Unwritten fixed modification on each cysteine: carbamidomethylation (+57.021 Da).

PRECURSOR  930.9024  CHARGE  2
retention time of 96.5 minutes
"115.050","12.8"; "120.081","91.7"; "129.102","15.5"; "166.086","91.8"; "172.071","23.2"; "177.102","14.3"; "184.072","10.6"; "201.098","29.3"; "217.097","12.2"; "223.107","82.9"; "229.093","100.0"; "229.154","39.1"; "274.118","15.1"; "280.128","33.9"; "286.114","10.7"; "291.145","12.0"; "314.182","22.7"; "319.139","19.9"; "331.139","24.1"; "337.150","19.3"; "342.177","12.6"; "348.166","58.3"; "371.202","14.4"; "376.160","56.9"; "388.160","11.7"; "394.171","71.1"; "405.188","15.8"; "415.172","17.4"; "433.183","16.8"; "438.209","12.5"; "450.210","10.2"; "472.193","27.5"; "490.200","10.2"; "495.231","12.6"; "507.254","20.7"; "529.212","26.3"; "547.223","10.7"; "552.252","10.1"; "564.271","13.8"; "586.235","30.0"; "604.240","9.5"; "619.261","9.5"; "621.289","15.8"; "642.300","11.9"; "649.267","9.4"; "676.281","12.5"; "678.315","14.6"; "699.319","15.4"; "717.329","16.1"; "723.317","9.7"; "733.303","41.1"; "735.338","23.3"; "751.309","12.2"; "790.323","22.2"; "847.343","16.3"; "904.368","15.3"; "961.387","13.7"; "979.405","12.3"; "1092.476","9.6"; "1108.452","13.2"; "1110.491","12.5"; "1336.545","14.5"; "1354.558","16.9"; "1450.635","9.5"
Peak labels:
b2: 115.05
Imm-F: 120.08
y1: 166.09
b3: 172.07
a4: 201.10
y2: 223.11
b4: 229.09
y3: 280.13
y4-H2O: 319.14
y4: 337.15
a5: 348.17
b5: 376.16
y5: 394.17
a6: 405.19
b6-H2O: 415.17
b6: 433.18
b7-H2O: 472.19
b7: 490.20
y6: 507.25
b8-H2O: 529.21
b8: 547.22
y7: 564.27
b9-H2O: 586.24
b9: 604.24
y8: 621.29
y9: 678.32
a10: 723.32
b10-H2O: 733.30
y10: 735.34
b10: 751.31
b11-H2O: 790.32
b12-H2O: 847.34
b13-H2O: 904.37
b14-H2O: 961.39
b14: 979.41
b15-H2O: 1108.45
y15: 1110.49
b19-H2O: 1336.55
b19: 1354.56
Putative peptide: GGGGFGGGGFGGGGFGGGGIGGGGF
How sure: 99%
Modified residues: none | Molecular formula: C82H109N25O26 | Matched intensity: 76% | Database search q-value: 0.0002 | Protein match: Keratin, type II cytoskeletal 1 (KRT1, P04264) | Organism: Homo sapiens | Order not fixed by the main ion series: none

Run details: Biological source: Homo sapiens. Peptides were produced with chymotrypsin as the protease. Mass spectrometer Q Exactive Plus, fragmentation HCD.